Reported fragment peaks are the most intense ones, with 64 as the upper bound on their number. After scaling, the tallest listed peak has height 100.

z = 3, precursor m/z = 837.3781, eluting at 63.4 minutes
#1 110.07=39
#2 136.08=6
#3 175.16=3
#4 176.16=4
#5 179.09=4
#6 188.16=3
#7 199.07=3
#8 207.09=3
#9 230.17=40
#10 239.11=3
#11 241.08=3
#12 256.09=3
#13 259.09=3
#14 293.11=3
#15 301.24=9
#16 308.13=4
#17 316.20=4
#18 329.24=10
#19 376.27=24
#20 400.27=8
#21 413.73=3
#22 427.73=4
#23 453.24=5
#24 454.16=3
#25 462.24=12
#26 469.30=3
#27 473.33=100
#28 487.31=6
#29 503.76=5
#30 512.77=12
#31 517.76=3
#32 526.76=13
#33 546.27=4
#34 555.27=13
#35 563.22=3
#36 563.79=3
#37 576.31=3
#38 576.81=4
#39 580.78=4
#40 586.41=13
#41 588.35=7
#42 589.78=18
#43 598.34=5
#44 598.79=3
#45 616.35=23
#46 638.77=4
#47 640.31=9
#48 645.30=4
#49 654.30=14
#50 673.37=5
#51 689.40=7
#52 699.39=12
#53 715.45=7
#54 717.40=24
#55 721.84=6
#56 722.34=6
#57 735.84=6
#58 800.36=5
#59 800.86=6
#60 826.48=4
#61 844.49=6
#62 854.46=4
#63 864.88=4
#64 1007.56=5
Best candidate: [TMT6plex]-VASETHS[Phospho]EGS[Phospho]EYEELPK[TMT6plex] (confidence 0.95)
PTMs: a TMT 6/10/11-plex tag on the N-terminus, phosphorylation on S7, phosphorylation on S10 and a TMT 6/10/11-plex tag on K17 | Elemental formula: C96[13C]8H164N22[15N]2O43P2 | Precursor mass error: +2.2 ppm | Explained intensity: 71% | Backbone bonds with an ion: 12 of 16 | Protein: Protein PRRC2B (PRRC2B, Q5JSZ5) | Residues: 1130-1146 | Protein's organism: Homo sapiens | Precursor neutral mass: 2509.112 Da
Peak assignments: immonium H at 110.07, immonium Y at 136.08, intact tag at 230.17, internal-TH at 239.11, internal-EE-18 at 241.08, internal-EE at 259.09, internal-EY at 293.11, a1 at 301.24, b1 at 329.24, y1 at 376.27, b2 at 400.27, b6^2+ at 427.73, b7-98^2+ at 462.24, b3-18 at 469.30, y2 at 473.33, b3 at 487.31, b8-98^2+ at 526.76, b9-98^2+ at 555.27, y3 at 586.41, a4 at 588.35, b4-18 at 598.34, b4 at 616.35, b10-98^2+ at 638.77, a5 at 689.40, b5-18 at 699.39, y4 at 715.45, b5 at 717.40, y5-18 at 826.48, y5 at 844.49, b6 at 854.46, y6 at 1007.56

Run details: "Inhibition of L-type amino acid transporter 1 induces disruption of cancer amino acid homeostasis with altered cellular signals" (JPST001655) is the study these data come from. The specimen is from Homo sapiens. Tryptic phosphopeptides enriched by Fe(III)-IMAC, TMT 10-plex labeled, mixed, high pH C18 fractionated; nano LC-MS/MS on Q Exactive, MS2-based TMT quantitation. Experimental condition: material: biliary tract cancer cells; strain: KKU-100; time: 30 min; extract: Fe(III)-IMAC phosphopeptide enrichment. The digestion used trypsin. Acquired on Q Exactive.